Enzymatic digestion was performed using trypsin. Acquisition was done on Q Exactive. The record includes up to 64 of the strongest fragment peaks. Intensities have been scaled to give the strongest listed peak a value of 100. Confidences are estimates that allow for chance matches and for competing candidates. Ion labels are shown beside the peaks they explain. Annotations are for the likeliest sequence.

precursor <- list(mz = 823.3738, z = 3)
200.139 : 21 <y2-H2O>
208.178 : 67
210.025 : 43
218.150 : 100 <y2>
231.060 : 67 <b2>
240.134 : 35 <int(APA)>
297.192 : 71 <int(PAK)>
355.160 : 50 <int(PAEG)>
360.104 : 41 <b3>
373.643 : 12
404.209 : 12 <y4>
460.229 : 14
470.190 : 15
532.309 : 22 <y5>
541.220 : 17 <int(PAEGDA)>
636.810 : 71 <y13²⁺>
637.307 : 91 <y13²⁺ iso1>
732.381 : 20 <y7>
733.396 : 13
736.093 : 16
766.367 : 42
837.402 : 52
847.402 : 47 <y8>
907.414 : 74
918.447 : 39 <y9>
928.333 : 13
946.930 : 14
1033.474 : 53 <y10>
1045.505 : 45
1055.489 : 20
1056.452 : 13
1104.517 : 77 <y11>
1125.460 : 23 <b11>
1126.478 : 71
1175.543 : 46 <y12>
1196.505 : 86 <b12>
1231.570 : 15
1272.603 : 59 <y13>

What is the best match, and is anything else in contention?
DDEPAKPAEGDAPAADADAEKADAK
Estimated confidence: high, 99%

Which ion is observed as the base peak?
Assignment for m/z 218.150: y2, i.e. the last 2 residues (AK), charge 1+.

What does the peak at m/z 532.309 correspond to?
For m/z 532.309, the assignment is y5: the last 5 residues (KADAK), charge 1+.